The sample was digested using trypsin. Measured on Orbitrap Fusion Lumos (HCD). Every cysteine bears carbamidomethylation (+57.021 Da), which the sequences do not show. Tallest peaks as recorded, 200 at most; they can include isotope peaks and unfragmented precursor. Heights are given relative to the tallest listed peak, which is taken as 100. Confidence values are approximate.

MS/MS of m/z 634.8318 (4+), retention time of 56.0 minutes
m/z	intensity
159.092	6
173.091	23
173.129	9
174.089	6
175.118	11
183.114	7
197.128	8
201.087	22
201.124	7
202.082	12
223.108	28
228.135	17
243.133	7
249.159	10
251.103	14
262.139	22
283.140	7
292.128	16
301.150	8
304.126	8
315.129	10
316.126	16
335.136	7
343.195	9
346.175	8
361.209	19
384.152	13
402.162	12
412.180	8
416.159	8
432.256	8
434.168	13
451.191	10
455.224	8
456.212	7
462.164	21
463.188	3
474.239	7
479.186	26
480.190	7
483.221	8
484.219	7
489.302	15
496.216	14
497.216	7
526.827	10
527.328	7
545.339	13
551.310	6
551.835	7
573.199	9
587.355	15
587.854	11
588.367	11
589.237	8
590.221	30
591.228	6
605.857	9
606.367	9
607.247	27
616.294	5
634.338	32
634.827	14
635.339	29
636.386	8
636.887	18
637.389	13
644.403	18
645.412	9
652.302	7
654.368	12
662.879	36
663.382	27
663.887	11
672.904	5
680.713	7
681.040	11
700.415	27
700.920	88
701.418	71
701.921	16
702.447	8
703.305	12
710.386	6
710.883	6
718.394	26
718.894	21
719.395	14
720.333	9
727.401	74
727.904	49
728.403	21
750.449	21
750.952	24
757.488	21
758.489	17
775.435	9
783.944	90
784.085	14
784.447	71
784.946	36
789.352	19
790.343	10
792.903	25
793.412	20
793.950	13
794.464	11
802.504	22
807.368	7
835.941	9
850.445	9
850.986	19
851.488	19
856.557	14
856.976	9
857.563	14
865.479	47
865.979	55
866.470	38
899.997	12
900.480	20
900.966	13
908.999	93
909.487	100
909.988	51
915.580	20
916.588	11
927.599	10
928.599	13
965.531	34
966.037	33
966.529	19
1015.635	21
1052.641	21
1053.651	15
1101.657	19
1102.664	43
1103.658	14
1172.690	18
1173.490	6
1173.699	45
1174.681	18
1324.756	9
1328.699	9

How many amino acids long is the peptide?
23 residues.

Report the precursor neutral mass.
2535.298 Da, which is the difference m/z − 1.00728 multiplied by 4.

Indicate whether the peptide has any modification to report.
No modification to report.

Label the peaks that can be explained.
int. IS-CO at 173.129 | a3 at 174.089 | int. IS-H2O at 183.114 | int. IS at 201.124 | b3 at 202.082 | int. SY-CO at 223.108 | int. LE at 243.133 | int. SY at 251.103 | y2 at 262.139 | int. YQ at 292.128 | b4 at 316.126 | int. GNY at 335.136 | y3-H2O at 343.195 | y3 at 361.209 | a5 at 451.191 | b5-NH3 at 462.164 | b5 at 479.186 | b5 13C at 480.190 | y4 at 489.302 | y9^2 at 526.827 | y9^2 13C at 527.328 | y5 at 588.367 | b6-H2O at 589.237 | b6-NH3 at 590.221 | b6-NH3 13C at 591.228 | y11^2 at 605.857 | b6 at 607.247 | prec^4 at 634.827 | y12-NH3^2 at 654.368 | y12^2 at 662.879 | y12^2 13C at 663.382 | y12^2 13C2 at 663.887 | b7-NH3 at 703.305 | y13-H2O^2 at 718.394 | y13-H2O^2 13C at 718.894 | y13-H2O^2 13C2 at 719.395 | b7 at 720.333 | y13^2 at 727.401 | y13^2 13C at 727.904 | y13^2 13C2 at 728.403 | y14-NH3^2 at 775.435 | y14^2 at 783.944 | y14^2 13C at 784.447 | y14^2 13C2 at 784.946 | b8-H2O at 789.352 | b8-NH3 at 790.343 | y7 at 802.504 | b8 at 807.368 | y15-NH3^2 at 856.976 | y15^2 at 865.479 | y15^2 13C at 865.979 | y16-H2O^2 at 899.997 | y16-NH3^2 at 900.480 | y16^2 at 908.999 | y8 at 915.580 | y8 13C at 916.588 | y17^2 at 965.531 | y17^2 13C at 966.037 | y9 at 1052.641 | y9 13C at 1053.651 | y12 at 1324.756

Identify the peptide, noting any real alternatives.
SGGNYQISYLENSAHLTIVKVDK (confident)
Apparently also in the isolation window: AENSVGAVASSAVLVIKER, charge 3, m/z 634.02; its peaks: y1 at 175.118 | b2 at 201.087 | b3 at 315.129 | b4 at 402.162 | y3 at 432.256 | y4 at 545.339 | y5 at 644.403 | y6 at 757.488 | y7 at 856.557 | y8 at 927.599 | y10 at 1101.657 | y11 at 1172.690